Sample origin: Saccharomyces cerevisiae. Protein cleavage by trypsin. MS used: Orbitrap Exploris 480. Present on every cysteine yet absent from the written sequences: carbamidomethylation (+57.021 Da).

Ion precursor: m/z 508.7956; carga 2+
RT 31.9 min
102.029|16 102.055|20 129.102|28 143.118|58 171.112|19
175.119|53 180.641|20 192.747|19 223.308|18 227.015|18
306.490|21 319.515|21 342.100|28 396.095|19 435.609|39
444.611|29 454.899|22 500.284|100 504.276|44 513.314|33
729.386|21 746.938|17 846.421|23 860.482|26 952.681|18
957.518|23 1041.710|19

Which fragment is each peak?
175.119 y1, 504.276 y4, 860.482 y7, 513.314 b4, 729.386 b6, 500.284 p-NH3^2, 102.055 imm(E)

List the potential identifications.
#1 RKIDESIR | 0.95

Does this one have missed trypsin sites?
2; cleavage was missed after R1 and K2.